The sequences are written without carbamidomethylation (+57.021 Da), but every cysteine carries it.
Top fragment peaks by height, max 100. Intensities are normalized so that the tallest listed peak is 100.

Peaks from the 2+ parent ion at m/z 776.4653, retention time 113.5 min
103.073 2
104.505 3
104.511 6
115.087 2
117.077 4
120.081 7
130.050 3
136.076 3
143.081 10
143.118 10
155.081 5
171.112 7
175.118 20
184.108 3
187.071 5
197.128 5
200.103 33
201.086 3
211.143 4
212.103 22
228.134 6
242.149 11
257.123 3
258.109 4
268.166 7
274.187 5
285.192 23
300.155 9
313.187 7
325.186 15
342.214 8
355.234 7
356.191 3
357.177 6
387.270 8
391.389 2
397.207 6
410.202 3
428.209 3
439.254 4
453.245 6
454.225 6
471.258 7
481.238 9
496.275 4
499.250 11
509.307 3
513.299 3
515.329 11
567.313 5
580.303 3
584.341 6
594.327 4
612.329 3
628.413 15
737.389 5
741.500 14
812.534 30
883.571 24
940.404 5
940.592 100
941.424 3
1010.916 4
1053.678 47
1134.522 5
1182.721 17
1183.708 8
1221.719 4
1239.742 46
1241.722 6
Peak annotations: {"y1 +R": 175.118, "y2 +V": 274.187, "y3 +L": 387.270, "y4 +Q": 515.329, "y5 +L": 628.413, "y6 +L": 741.500, "y7 +A": 812.534, "y8 +A": 883.571, "y9 +G": 940.592, "y10 +L": 1053.678, "y11 +E": 1182.721, "y12 +G": 1239.742, "b2 +AA": 143.081, "b3 +G": 200.103, "b4 +L": 313.187, "b6 +GE": 499.250, "b7 +L": 612.329, "y12-18": 1221.719, "b6-18": 481.238, "b7-18": 594.327, "a2": 115.087, "a4": 285.192, "a6": 471.258, "a7": 584.341, "internal-GL-28": 143.118, "internal-GL": 171.112, "internal-GE": 187.071, "internal-GLG": 228.134, "internal-LQ": 242.149, "internal-LGE": 300.155, "internal-LLQ": 355.234, "internal-GLGE": 357.177}
Best hit: AAGLGELGAALLQLVR - confident, 99%
Modified residues: none
Calculated monoisotopic mass: 1550.9144 Da
Precursor mass error: +1.0 ppm
Bonds covered: 14 of 15
Source protein: Steroid hormone receptor ERR1 (ESRRA, P11474)
Residues: 299-314
Organism: Homo sapiens
Precursor neutral mass: 1550.916 Da

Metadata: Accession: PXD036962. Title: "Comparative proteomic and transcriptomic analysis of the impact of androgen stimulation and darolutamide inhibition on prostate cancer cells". Species of origin: Homo sapiens. Experimental condition: strain: VCaP; material: prostate cancer cell line. The proteins were cleaved with trypsin. Which instrument and fragmentation? Q Exactive Plus and HCD.